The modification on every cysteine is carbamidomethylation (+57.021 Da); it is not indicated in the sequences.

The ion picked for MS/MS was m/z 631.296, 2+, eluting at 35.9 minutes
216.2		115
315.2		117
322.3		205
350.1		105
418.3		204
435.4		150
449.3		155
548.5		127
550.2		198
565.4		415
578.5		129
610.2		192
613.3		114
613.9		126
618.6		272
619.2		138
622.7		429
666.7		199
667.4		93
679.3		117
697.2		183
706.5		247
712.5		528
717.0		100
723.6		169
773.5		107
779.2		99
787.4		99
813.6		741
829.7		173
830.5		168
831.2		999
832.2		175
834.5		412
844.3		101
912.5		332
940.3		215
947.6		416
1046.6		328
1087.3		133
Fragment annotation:
418.3  y3
565.4  y4
712.5  y5
813.6  y6
912.5  y7
350.1  b3
449.3  b4
844.3  b7
679.3  b6-H2O
322.3  a3
622.7  p-H2O++
Interpretation: GYEVTFFNER
Reliability: near certain
Mods: none; Cleavages seen: 5 of 9; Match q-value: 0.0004; Protein's organism: Anaerotignum neopropionicum; Observed mass: 1260.577 Da; Peptide ends: one end was not made by the enzyme; Order not fixed by the main ion series: G1-E3, N8-R10

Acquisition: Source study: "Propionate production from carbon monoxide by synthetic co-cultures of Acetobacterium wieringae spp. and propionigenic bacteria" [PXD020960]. Organisms in this study: Acetobacterium wieringae and Anaerotignum neopropionicum DSM 3847. The proteins were cleaved with trypsin. Note that the data were acquired on LTQ Orbitrap with CID fragmentation. Fragments were measured at unit resolution, so match them within 0.5 m/z.